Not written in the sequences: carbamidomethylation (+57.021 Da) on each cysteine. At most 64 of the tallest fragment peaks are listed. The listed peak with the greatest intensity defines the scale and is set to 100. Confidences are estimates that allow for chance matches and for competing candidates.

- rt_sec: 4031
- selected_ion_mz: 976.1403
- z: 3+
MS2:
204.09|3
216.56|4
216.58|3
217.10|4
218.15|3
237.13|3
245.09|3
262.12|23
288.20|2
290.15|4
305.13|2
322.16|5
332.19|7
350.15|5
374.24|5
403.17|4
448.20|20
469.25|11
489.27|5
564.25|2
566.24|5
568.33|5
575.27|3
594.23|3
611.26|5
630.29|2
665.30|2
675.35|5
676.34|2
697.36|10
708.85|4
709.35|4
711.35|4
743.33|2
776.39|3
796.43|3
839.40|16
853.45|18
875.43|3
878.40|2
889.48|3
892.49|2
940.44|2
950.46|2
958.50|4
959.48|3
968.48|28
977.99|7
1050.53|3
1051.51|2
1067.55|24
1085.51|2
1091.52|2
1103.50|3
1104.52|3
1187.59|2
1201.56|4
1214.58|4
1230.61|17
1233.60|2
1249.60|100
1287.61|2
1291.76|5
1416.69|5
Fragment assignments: y2 +AK (218.15) | y3 +N (332.19) | y4 +H (469.25) | y5 +V (568.33) | y6 +E (697.36) | y7 +V (796.43) | y8 +G (853.45) | y9 +D (968.48) | y10 +V (1067.55) | y11 +Y (1230.61) | y12 +W (1416.69) | y12++ (708.85) | y9-H2O (950.46) | y10-NH3 (1050.53) | y12++ M+1 (709.35)
First choice: VDVSHEDPEVQFKWYVDGVEVHNAK (confidence 0.90)
Calculated mass: 2925.3933 Da
Error: +2.0 ppm
Backbone bonds with an ion: 11 of 24
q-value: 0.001
From protein: Immunoglobulin heavy constant gamma 3 (IGHG3, P01860)
Termini: one end was not made by the enzyme

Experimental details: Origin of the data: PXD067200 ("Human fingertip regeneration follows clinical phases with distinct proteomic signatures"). Species: Homo sapiens. Sample details: material: wound fluid; clinical group: fingertip amputation wound; treatment: silicone finger cap. The proteins underwent trypsin digestion. Acquisition was done on Q Exactive HF.